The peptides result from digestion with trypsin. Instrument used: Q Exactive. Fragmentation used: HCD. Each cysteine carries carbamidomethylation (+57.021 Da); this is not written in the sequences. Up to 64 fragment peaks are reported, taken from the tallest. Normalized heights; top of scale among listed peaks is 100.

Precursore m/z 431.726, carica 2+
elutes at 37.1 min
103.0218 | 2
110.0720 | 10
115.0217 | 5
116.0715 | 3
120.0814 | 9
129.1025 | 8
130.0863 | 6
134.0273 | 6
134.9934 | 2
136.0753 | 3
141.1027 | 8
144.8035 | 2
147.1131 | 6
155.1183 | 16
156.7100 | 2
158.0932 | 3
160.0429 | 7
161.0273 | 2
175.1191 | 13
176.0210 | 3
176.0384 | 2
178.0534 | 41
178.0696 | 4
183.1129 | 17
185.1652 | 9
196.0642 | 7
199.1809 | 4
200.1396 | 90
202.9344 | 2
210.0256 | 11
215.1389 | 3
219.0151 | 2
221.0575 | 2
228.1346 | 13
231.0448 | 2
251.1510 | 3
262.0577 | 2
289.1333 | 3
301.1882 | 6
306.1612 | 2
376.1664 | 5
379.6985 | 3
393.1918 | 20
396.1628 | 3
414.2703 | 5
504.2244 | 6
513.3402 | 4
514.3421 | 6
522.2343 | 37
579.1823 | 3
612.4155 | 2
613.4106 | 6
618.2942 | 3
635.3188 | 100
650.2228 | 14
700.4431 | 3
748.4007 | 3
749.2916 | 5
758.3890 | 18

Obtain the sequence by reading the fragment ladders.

The precursor's neutral mass is 861.437 Da, given m/z 431.726 and charge 2+.

From a start of water plus a proton (19.018), the y ions read from the C-terminal end:
y1 175.1191: +156.1013 = R
y2 306.1612: +131.0421 = M
y3 393.1918: +87.0306 = S
y4 522.2343: +129.0425 = E
y5 635.3188: +113.0845 = L/I
y6 748.4007: +113.0819 = L/I
Taking the last y ion from MH+ leaves 114.04 = N

Matched to NIIESMR, 861.438 Da calc. The mass differences alone cannot distinguish L from I.

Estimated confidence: very strong, 99%
Annotated peaks:
| m/z | ion |
|---|---|
| 158.0932 | y1-NH3 |
| 175.1191 | y1 |
| 200.1396 | a2 |
| 228.1346 | b2 |
| 289.1333 | y2-NH3 |
| 306.1612 | y2 |
| 376.1664 | y3-NH3 |
| 393.1918 | y3 |
| 504.2244 | y4-H2O |
| 522.2343 | y4 |
| 618.2942 | y5-NH3 |
| 635.3188 | y5 |
| 748.4007 | y6 |